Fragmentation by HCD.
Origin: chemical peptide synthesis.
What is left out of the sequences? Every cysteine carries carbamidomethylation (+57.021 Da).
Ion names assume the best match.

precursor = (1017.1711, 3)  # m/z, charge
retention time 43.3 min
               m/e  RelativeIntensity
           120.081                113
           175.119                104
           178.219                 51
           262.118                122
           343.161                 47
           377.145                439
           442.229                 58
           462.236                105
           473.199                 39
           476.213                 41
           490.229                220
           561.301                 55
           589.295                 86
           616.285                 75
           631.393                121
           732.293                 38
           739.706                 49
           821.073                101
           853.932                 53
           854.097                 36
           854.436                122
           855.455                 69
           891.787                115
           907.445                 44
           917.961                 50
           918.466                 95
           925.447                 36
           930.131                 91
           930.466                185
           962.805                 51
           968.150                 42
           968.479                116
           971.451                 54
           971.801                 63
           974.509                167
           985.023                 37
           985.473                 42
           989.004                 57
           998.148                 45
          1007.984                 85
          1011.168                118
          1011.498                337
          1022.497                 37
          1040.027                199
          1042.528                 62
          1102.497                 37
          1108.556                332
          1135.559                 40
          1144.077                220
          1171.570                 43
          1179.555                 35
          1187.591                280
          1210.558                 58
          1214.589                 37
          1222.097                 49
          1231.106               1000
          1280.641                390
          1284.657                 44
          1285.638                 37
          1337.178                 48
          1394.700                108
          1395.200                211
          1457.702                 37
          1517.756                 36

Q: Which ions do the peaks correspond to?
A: y21^2 = 1231.106, b3 = 377.145, y22^2 = 1280.641, precursor-NH3^3 = 1011.498, y18^2 = 1108.556, y20^2 = 1187.591, b4 = 490.229, y19^2 = 1144.077, y24^2 isotope = 1395.200, y17^2 = 1040.027, y24^3 isotope = 930.466, y16^2 = 974.509, b2 = 262.118, y5 = 631.393, precursor-H2O^3 = 1011.168, y25^3 isotope = 968.479, y23^3 = 891.787, imm. F = 120.081, y24^2 = 1394.700, a4 = 462.236, y1 = 175.119, y15^2 isotope = 918.466, y24^3 = 930.131, b5 = 589.295, int(NDLV) = 442.229, a5 = 561.301, b9 = 971.451, y14^2 = 853.932, y15^2 = 917.961, y21-H2O^2 = 1222.097, y23^2 = 1337.178, int(NDL) = 343.161, y25^3 = 968.150, y19-NH3^2 = 1135.559, b4-NH3 = 473.199, b18-NH3^2 = 1022.497, b10 = 1102.497

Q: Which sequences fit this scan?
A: FNDLVSSAHMLQVNRAYNENDVILMR
Confidence: high
Not ruled out: none